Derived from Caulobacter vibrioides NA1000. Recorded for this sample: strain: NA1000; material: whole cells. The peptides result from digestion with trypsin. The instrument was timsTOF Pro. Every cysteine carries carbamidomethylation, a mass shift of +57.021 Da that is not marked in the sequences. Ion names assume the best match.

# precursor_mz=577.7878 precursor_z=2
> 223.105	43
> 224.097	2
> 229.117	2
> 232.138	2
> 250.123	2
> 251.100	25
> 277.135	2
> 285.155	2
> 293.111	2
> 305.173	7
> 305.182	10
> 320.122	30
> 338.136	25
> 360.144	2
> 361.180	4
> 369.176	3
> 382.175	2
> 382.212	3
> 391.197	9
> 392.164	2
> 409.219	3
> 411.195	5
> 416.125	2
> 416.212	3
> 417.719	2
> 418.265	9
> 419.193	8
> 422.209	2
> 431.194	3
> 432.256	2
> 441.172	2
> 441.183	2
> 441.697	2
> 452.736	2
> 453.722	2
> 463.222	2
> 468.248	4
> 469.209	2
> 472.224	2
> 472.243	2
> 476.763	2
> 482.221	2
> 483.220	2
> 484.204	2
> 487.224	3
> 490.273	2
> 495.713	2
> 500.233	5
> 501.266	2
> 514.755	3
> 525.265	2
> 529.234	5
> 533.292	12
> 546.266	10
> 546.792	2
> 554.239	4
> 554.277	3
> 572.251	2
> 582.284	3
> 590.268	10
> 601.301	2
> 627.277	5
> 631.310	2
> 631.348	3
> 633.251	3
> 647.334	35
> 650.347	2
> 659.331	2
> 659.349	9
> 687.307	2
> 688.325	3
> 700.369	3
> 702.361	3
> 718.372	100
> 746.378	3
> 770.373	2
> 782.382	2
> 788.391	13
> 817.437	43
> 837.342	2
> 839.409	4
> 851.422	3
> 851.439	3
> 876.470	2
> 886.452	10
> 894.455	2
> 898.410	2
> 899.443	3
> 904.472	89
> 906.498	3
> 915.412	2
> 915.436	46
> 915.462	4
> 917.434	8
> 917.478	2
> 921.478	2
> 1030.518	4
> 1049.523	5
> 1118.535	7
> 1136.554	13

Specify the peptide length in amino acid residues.
11 residues.

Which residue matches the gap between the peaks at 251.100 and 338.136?
The residue mass of serine (S) is 87.032, which matches the gap of 87.036.

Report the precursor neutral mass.
That works out to 1153.561 Da: (m/z − 1.00728) × 2.

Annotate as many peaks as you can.
y_3 at 305.182, y_4 at 418.265, y_5 at 533.292, y_6 at 647.334, y_7 at 718.372, y_8 at 817.437, y_8++ at 409.219, y_9 at 904.472, y_9++ at 452.736, b_2 at 251.100, b_3 at 338.136, y_7-H2O at 700.369, y_9-H2O at 886.452, y_10-H2O at 1049.523, y_10-H2O++ at 525.265, b_3-H2O at 320.122, b_4-H2O at 419.193, a_2 at 223.105, int(DL) at 229.117, int(VAN) at 285.155

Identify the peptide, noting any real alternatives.
SYSVANDLSAK
Probability: 0.99
Runners-up: n/a

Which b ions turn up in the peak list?
b2 and b3.

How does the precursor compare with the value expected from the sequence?
The theoretical m/z is 577.7880, which gives an error of -0.4 ppm.

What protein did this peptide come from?
TonB-dependent receptor (CCNA_00858, A0A0H3C6P3), residues 71 to 81.